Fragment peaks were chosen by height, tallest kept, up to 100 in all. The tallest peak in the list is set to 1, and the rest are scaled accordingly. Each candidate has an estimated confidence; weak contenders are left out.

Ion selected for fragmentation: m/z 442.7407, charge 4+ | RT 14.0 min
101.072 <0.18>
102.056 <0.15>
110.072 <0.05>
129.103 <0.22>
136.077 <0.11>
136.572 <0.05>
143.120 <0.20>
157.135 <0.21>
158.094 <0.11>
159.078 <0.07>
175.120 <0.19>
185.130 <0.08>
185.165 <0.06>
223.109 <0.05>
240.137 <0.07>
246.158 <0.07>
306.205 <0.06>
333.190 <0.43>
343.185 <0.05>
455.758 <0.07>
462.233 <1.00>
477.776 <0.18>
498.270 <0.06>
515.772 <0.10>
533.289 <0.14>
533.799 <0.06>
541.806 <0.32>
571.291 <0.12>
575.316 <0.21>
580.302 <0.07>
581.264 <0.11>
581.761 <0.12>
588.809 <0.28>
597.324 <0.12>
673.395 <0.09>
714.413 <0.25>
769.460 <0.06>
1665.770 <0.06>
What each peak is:
101.07,immonium Q
102.06,immonium E
110.07,immonium H
157.14,a2
158.09,y1-NH3
159.08,int(SA)
175.12,y1
185.13,b2
223.11,y4-NH3^2+
246.16,y2
333.19,y3
343.19,y6-H2O^2+
462.23,y4
533.29,b10^2+
575.32,y5
588.81,b11-NH3^2+
597.32,b11^2+
Sequences that fit: {"ALEHGKLTSQQIESAR": 0.90}
Modifications: none
Chemical formula: C74H126N24O26
Calculated monoisotopic mass: 1766.9275 Da
Precursor mass error: +3.5 ppm
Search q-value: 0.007

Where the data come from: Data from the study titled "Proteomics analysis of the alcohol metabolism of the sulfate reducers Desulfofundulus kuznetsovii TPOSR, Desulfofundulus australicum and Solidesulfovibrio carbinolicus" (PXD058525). The digestion used trypsin. Fragmentation: HCD; instrument: Orbitrap Exploris 480.